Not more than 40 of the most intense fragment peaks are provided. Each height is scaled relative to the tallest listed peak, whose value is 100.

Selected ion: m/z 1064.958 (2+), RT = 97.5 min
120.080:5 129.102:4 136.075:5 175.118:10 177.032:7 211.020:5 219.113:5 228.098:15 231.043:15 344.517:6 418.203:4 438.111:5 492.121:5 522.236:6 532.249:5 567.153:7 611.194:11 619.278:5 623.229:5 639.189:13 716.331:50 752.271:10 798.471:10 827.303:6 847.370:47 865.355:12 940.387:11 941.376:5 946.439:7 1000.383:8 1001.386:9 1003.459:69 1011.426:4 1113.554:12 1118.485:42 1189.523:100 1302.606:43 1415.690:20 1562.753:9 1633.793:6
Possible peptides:
- SC[Glutathione]AFLIADGVMPSNENR (0.90)
Monoisotopic mass: 2127.9024 Da
Backbone bonds with an ion: 14 of 16
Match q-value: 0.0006
Source protein: Alanine--tRNA ligase (alaS, Q8X3W8)
Observed mass: 2127.901 Da
Assignments: y1 +R 175.118, y3 +EN 418.203, y4 +N 532.249, y5 +S 619.278, y6 +P 716.331, y7 +M 847.370, y8 +V 946.439, y9 +G 1003.459, y10 +D 1118.485, y11 +A 1189.523, y12 +I 1302.606, y13 +L 1415.690, y14 +F 1562.753, y15 +A 1633.793, b3 +SC[Glutathione]A 567.153, b5 +FL 827.303, b6 +I 940.387, b7 +A 1011.426, int(AF) 219.113, imm F 120.080

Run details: Sample details: material: cell-free expression reaction (PURE system); time: 16 h at 37 °C; extract: tryptic digest. The digest was prepared with trypsin. Data acquired on Q Exactive.